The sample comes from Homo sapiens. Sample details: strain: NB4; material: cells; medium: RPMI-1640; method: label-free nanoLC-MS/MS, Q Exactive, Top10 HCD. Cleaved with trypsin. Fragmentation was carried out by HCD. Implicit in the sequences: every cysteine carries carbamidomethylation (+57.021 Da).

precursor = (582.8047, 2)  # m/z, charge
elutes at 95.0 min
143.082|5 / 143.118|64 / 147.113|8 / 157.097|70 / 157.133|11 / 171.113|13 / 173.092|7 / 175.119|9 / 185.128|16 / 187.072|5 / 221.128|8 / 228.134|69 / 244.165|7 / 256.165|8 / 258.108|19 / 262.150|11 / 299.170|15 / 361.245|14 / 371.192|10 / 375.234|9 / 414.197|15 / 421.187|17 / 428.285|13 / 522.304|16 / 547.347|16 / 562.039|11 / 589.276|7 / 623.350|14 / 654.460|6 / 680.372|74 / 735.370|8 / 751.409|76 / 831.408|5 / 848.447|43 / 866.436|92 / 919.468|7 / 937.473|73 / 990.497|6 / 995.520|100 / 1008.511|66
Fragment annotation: 866.44 is y(8), 751.41 is y(7), 680.37 is y(6), 937.47 is y(9), 157.10 is b(1), 228.13 is b(2), 1008.51 is y(10), 258.11 is internal AAD, 522.30 is y(4), 414.20 is b(4), 299.17 is b(3), 623.35 is y(5), 262.15 is y(2), 175.12 is y(1), 375.23 is y(3), 919.47 is y(9)-18, 990.50 is b(10), 143.08 is internal AA, 187.07 is internal AD
Best candidate: (carb)-LAADAGTFLSR
How sure: 99%
Formula: C50H81N15O17 | Share of listed intensity explained: 62% | Bonds covered: 10 of 10 | Protein: Endophilin-B1 (SH3GLB1, Q9Y371) | Protein's organism: Homo sapiens | Neutral mass: 1163.595 Da | Order not shown by the fragments: none